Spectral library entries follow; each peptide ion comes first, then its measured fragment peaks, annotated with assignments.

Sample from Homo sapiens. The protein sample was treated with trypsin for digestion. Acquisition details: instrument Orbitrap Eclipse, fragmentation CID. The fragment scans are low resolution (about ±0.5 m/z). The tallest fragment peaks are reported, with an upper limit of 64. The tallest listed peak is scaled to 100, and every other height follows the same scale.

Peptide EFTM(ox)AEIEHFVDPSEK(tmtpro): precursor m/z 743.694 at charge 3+
373.9	9	?
382.9	100	y4++
431.5	7	?
440.4	46	y5++
451.3	64	y1
452.2	18	y1 M+1
489.2	7	?
507.2	8	b4-H2O
578.4	8	?
580.3	30	y2
581.5	12	y2 M+1
582.5	8	?
595.5	9	?
610.3	8	?
626.5	16	b10++
632.1	19	y8++
652.0	14	y14+++
653.2	14	?
661.7	7	?
662.3	11	?
667.4	32	y3
668.4	15	y3 M+1
675.6	8	b11++
676.4	19	?
677.4	7	?
687.5	7	y9-H2O++
689.6	9	?
692.6	9	?
693.7	24	?
696.9	18	?
707.3	14	b6-H2O
710.5	8	?
715.9	8	?
716.7	9	?
719.9	12	?
722.9	10	?
724.0	13	?
725.0	21	?
726.1	20	?
732.1	22	?
763.5	7	?
764.4	50	y4
765.5	21	y4 M+1
808.8	11	?
818.0	21	?
841.7	8	?
853.2	21	y12++
872.0	9	?
879.5	43	y5
880.5	21	y5 M+1
881.5	14	?
890.4	9	?
966.7	8	?
977.4	18	y14++
1234.7	7	?
1332.6	8	?
1333.6	24	?
1350.7	8	b11
1351.7	18	?
1447.7	13	?
1448.7	27	?
1465.7	14	b12
1466.7	31	?
1467.7	10	?
Confidence: 99%